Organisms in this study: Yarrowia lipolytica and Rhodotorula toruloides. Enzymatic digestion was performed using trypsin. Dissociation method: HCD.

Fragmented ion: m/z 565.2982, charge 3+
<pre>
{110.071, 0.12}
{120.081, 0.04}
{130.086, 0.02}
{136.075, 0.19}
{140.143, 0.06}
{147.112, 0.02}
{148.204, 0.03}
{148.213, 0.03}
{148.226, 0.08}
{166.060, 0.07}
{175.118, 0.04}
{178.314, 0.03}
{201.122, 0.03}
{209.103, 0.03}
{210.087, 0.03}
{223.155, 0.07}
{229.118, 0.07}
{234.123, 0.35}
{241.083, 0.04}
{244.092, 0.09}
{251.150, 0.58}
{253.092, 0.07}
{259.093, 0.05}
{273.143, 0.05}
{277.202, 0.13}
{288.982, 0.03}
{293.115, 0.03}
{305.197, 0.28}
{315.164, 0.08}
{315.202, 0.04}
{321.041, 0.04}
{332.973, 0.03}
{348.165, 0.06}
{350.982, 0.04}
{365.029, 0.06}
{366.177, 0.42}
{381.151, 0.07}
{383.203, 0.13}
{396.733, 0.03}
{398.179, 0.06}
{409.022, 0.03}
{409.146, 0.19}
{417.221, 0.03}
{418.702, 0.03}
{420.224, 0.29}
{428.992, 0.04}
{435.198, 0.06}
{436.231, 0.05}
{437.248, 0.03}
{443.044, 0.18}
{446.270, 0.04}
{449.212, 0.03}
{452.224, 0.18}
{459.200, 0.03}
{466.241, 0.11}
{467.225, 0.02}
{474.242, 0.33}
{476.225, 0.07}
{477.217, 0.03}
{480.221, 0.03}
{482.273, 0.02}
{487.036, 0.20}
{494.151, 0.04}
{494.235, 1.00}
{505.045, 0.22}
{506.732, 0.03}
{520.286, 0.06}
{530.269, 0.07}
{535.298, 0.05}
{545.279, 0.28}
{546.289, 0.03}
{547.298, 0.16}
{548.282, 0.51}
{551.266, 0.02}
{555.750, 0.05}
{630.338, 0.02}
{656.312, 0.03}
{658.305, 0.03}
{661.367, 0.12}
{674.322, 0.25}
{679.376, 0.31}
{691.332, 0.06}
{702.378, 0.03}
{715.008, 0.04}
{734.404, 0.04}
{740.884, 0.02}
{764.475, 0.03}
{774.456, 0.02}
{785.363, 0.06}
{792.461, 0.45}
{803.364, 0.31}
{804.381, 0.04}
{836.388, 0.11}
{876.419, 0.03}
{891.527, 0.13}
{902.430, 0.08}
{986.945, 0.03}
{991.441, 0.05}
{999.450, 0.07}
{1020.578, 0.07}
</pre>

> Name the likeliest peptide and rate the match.
#1 IHVESLLVEEAGNQR (prob. 99%)

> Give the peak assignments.
- imm(H), 110.071
- y1, 175.118
- a2, 223.155
- b2, 251.150
- y5 2+, 273.143
- int HVE-H2O, 348.165
- int HVE, 366.177
- b7 2+, 396.733
- y3, 417.221
- b8 2+, 446.270
- y4, 474.242
- y5, 545.279
- b5-H2O, 548.282
- b12-H2O 2+, 630.338
- y6-H2O, 656.312
- b6-H2O, 661.367
- y6, 674.322
- b6, 679.376
- b7-H2O, 774.456
- y7-H2O, 785.363
- b7, 792.461
- y7, 803.364
- b8, 891.527
- y8, 902.430
- b9, 1020.578

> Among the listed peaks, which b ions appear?
b2, b6, b7, b8 and b9.